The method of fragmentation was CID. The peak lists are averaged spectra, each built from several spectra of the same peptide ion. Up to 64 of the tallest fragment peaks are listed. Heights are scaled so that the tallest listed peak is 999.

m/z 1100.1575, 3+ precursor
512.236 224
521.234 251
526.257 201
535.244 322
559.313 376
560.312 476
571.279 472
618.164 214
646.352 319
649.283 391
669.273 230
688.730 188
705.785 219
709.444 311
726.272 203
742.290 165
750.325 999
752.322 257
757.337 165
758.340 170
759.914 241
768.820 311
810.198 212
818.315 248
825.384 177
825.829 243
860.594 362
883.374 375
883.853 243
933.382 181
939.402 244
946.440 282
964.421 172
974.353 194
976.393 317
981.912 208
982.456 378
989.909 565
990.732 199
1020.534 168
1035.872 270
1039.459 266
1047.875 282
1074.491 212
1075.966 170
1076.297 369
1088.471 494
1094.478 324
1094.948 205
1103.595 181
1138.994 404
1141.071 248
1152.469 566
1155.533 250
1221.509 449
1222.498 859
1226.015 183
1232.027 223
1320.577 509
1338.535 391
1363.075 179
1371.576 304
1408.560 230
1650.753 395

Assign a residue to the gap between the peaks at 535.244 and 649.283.
gap=114.039; residue=asparagine (N); residue mass=114.043

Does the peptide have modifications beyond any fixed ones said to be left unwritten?
Modifications to report: none.

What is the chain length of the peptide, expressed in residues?
The peptide is 31 residues long.

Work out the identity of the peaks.
y5 535.244 | y6 649.283 | y7 750.325 | y12 1222.498 | y13^2 669.273 | y14 1408.560 | y15^2 768.820 | y16^2 825.829 | y18^2 939.402 | y19^2 989.909 | y20^2 1039.459 | y23^2 1226.015 | b5 559.313 | b6 646.352 | b11 1221.509 | b12 1320.577 | y21-18^2 1094.948 | b10-18 1074.491 | parent-17^3 1094.478

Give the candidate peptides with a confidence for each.
LFAQVSDSDEEVTLNNQADAQDGTTNSGTDR (very strong)

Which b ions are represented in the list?
b5, b6, b11 and b12.

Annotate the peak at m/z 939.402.
m/z 939.402 is identified as y18^2, representing the last 18 residues (LNNQADAQDGTTNSGTDR), charge 2+.

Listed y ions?
y5, y6, y7, y12, y13, y14, y15, y16, y18, y19, y20 and y23.